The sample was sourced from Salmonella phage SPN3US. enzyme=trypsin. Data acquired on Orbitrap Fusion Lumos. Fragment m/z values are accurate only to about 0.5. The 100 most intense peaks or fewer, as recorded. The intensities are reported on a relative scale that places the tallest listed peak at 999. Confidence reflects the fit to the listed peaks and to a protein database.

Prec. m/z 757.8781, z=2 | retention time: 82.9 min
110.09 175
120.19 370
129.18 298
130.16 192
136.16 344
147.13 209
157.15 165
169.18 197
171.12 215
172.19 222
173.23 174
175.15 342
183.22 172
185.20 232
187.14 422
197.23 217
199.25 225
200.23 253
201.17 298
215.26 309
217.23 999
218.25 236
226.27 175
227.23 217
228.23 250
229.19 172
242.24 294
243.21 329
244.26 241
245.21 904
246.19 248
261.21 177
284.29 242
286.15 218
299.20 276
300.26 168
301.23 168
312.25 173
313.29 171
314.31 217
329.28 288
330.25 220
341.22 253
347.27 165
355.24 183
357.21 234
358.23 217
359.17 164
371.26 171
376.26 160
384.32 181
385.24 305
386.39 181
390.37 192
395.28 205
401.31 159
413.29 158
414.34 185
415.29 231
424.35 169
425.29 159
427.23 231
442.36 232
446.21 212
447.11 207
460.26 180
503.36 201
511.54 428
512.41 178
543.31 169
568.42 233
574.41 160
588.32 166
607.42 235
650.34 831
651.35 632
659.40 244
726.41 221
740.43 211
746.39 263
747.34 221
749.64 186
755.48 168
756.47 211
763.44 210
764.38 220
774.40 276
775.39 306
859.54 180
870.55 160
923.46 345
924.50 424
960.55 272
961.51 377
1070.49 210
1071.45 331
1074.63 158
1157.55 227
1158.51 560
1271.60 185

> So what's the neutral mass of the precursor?
The neutral mass is 1513.742 Da, from (m/z − 1.00728) × 2.

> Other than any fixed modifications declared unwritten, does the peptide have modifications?
Yes, the peptide bears carbamidomethylation on C6.

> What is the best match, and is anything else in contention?
MLISFC(+57.02)IPTYNR - very high

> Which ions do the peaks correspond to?
120.19 (Imm-F); 136.16 (Imm-Y); 157.15 (y(1)-H2O+); 175.15 (y(1)+); 217.23 (a(2)+); 227.23 (b(2)-H2O+); 245.21 (b(2)+); 427.23 (b(4)-H2O+); 574.41 (b(5)-H2O+); 650.34 (y(5)+); 763.44 (y(6)+); 923.46 (y(7)+); 1070.49 (y(8)+); 1157.55 (y(9)+)

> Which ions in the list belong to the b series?
b2.

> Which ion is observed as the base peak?
m/z 217.23 is labelled a(2)+, which refers to the first 2 residues (ML), charge 1+, minus CO.